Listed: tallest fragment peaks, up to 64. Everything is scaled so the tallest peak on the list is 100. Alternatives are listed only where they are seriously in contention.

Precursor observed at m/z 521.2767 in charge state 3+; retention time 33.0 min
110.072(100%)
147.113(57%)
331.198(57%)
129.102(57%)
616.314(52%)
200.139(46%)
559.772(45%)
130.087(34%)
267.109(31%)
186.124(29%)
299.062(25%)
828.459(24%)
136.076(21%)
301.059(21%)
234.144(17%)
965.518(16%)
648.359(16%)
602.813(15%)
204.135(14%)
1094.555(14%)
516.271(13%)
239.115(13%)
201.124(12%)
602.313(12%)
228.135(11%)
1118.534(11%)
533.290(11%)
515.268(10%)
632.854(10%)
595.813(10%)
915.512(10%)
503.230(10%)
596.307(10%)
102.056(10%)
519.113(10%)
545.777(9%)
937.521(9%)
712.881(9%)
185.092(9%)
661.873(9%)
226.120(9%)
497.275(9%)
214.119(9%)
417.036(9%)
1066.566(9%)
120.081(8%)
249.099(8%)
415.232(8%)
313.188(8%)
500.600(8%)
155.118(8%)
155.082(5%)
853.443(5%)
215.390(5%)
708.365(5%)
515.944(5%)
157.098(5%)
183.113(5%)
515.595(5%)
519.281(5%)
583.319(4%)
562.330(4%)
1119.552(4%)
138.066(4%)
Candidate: HEGDANPRAGLIPSK
Conf.: confident
PTMs: none | Mass error: +4.7 ppm | Bond coverage: 8 of 14 | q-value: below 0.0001 | Species: Mus musculus | Precursor neutral mass: 1560.808 Da | Stretches of unproven order: G3-D4, A5-G10
Explained peaks: 102.056 [imm E]; 110.072 [imm H]; 129.102 [y1-H2O]; 130.087 [y1-NH3]; 147.113 [y1]; 157.098 [y3-H2O 2+]; 185.092 [int PS]; 234.144 [y2]; 239.115 [a2]; 249.099 [b2-H2O]; 267.109 [b2]; 313.188 [y3-H2O]; 331.198 [y3]; 503.230 [b10 2+]; 515.268 [parent-H2O 3+]; 515.595 [parent-NH3 3+]; 559.772 [b11 2+]; 562.330 [y11 2+]; 616.314 [b12 2+]; 648.359 [y13 2+]; 712.881 [y14 2+]; 1118.534 [b11]

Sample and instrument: The sample was taken from Mus musculus. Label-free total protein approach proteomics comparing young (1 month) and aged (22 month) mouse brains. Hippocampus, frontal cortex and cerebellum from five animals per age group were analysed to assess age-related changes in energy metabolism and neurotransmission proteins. The sample: strain: C57BL/10J; extract: SDS lysate, MED FASP LysC and trypsin digest. Cleavage enzyme: trypsin. Acquisition details: instrument Q Exactive HF, fragmentation HCD.